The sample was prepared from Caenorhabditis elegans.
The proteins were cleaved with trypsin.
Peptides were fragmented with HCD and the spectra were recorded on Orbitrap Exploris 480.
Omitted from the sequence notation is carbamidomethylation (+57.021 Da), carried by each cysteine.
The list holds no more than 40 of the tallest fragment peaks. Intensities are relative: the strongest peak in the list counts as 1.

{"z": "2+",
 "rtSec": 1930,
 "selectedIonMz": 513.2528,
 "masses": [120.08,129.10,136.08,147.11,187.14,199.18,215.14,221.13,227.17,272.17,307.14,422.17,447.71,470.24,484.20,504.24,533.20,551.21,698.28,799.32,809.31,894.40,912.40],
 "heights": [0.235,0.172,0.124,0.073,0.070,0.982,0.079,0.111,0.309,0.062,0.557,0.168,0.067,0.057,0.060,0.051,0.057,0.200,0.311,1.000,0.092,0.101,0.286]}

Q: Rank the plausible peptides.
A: ILTFEDCK [99%]

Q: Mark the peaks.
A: 120.08 imm. F | 129.10 y1-H2O | 147.11 y1 | 187.14 LT-CO internal | 199.18 a2 | 215.14 LT internal | 227.17 b2 | 307.14 y2 | 422.17 y3 | 447.71 y7-H2O++ | 504.24 parent-H2O++ | 533.20 y4-H2O | 551.21 y4 | 698.28 y5 | 799.32 y6 | 894.40 y7-H2O | 912.40 y7